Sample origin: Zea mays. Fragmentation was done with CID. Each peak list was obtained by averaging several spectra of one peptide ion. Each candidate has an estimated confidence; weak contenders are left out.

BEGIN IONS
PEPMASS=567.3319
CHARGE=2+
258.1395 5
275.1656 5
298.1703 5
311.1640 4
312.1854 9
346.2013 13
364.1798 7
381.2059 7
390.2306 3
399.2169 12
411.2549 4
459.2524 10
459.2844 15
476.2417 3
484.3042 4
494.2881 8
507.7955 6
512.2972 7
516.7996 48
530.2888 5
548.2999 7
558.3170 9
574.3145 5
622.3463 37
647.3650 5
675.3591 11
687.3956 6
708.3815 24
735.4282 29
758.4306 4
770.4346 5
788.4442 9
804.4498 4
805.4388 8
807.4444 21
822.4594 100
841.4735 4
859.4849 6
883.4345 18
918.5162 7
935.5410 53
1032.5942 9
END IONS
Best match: TPLSIYLAQK [0.99]
Modifications: none
Intensity explained: 83%
Cleavages seen: 8 of 9
Stretches of unproven order: Q9-K10
Identified fragments:
y2-NH3	258.1395
y2	275.1656
PLS internal	298.1703
b3	312.1854
y3	346.2013
SIY internal	364.1798
b4-H2O	381.2059
IYL internal	390.2306
b4	399.2169
PLSI internal	411.2549
y4	459.2844
YLAQ internal	476.2417
a5	484.3042
b5-H2O	494.2881
y9-H2O^2+	507.7955
b5	512.2972
y9^2+	516.7996
p-H2O^2+	558.3170
PLSIY internal	574.3145
y5	622.3463
a6	647.3650
b6	675.3591
PLSIYL internal	687.3956
y6	735.4282
b7-H2O	770.4346
b7	788.4442
y7-H2O	804.4498
y7-NH3	805.4388
y7	822.4594
b8-H2O	841.4735
b8	859.4849
y8-NH3	918.5162
y8	935.5410
y9	1032.5942